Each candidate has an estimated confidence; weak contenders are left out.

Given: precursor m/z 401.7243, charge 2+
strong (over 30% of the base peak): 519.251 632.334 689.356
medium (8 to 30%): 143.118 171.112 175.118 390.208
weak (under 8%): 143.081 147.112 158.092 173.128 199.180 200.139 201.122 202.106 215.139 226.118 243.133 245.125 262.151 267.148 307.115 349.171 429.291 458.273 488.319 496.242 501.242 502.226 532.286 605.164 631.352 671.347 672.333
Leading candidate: LGIEQSR (0.99)
PTMs: none
Chemical formula: C33H59N11O12
Calculated mass: 801.4345 Da
Precursor mass error: -0.5 ppm
Intensity explained: 84%
Bond coverage: 6 of 6
Precursor neutral mass: 801.434 Da
Cleavage: one end was not made by the enzyme
Fragment assignments:
ion	m/z
y1	175.118
y2	262.151
y3	390.208
y4	519.251
y5	632.334
y6	689.356
b2	171.112
y1-17	158.092
y2-17	245.125
y4-18	501.242
y4-17	502.226
y6-18	671.347
y6-17	672.333
a2	143.118
int. IE-28	215.139
int. IE	243.133

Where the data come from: In terms of species, the sample is from Homo sapiens. Experimental condition: strain: HCT116; material: cells; treatment: doxorubicin and biotin; dose: doxorubicin 1 µM; biotin 50 µM; time: 24 h; medium: McCoy's 5A with dialyzed FBS; extract: streptavidin enrichment of biotinylated proteins. The protease used was trypsin. Spectra from Q Exactive. Charge deconvolution was applied to those fragments whose charge was readable.